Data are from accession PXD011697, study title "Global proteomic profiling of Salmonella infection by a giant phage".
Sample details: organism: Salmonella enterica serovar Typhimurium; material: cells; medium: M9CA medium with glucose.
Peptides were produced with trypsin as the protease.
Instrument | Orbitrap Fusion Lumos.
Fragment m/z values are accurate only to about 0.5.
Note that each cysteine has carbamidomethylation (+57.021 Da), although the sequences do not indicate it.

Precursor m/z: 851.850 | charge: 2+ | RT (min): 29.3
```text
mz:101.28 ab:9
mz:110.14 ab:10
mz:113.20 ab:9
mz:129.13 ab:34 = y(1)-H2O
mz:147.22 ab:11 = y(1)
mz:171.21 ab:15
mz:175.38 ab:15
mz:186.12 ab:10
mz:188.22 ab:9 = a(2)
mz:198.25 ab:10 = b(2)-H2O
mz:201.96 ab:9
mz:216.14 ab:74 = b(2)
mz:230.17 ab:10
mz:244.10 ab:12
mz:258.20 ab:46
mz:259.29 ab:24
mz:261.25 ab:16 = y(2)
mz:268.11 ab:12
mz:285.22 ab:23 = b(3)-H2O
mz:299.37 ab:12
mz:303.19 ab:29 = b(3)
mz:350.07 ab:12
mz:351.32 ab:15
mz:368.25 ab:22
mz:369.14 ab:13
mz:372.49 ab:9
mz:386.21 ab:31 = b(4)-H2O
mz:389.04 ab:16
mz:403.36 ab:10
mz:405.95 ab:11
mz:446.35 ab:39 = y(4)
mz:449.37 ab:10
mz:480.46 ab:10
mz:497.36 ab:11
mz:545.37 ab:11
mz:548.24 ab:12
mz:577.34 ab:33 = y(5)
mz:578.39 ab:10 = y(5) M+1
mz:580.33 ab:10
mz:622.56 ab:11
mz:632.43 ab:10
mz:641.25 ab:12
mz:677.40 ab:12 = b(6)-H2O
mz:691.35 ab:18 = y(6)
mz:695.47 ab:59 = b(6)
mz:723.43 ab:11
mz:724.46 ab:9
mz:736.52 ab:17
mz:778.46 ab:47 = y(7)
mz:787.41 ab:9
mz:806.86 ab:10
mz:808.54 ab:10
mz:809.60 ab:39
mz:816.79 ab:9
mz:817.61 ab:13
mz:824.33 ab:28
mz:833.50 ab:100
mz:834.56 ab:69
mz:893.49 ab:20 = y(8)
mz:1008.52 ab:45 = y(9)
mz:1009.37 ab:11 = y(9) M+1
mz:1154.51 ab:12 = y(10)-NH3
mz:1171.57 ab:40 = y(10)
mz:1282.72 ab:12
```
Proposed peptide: TNSTQYDDSNMGQNK (secure)
Elemental formula: C66H103N21O30S
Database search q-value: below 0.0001